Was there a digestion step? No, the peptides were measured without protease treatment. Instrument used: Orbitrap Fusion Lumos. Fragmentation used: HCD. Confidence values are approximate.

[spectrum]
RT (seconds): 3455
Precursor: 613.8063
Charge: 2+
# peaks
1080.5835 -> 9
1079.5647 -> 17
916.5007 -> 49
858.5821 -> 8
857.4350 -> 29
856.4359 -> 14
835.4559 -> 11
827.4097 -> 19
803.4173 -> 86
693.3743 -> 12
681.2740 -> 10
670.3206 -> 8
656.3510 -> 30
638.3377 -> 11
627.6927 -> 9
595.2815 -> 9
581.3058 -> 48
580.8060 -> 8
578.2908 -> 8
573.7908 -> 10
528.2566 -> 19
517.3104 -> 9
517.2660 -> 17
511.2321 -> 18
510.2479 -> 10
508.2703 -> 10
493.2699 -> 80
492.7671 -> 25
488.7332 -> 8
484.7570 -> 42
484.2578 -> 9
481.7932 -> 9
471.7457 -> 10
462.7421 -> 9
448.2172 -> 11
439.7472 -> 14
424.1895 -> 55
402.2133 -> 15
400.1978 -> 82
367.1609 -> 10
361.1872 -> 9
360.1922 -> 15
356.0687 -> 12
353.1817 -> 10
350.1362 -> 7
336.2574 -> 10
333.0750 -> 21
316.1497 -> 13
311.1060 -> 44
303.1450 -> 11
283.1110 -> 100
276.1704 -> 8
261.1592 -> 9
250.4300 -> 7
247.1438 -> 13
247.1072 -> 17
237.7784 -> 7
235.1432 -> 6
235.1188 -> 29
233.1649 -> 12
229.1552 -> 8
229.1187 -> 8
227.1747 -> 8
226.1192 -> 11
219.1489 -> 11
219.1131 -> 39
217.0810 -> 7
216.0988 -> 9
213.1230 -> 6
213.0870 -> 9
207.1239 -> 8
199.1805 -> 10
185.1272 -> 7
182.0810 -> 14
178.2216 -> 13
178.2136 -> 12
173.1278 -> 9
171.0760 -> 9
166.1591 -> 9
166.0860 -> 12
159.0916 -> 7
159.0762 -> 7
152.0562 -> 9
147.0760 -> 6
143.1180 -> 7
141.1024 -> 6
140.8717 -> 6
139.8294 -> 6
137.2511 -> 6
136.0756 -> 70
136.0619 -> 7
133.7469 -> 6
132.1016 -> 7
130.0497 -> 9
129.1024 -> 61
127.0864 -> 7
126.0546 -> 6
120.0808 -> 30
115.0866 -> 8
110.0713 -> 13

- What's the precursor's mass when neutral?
  Multiplying (m/z − 1.00728) by 2 gives a neutral mass of 1225.598 Da.

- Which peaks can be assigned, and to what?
  imm. H 110.0713
imm. F 120.0808
imm. Y 136.0756
y1 166.0860
b2-CH4SO 247.1072
a2 283.1110
y2 303.1450
b2 311.1060
b3-CH4SO 360.1922
y3 400.1978
y6^2+ 402.2133
b3 424.1895
y4-H2O 510.2479
y4-NH3 511.2321
int. IFKQ 517.3104
y4 528.2566
y5 656.3510
y6 803.4173
b6 827.4097
y7 916.5007
y8 1079.5647

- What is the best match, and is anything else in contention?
  * M[Oxidation]YIFKQPHF: 99%

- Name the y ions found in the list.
  y1, y2, y3, y4, y5, y6, y7 and y8.

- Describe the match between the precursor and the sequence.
  m/z (calc) = 613.8050; error = +2.2 ppm.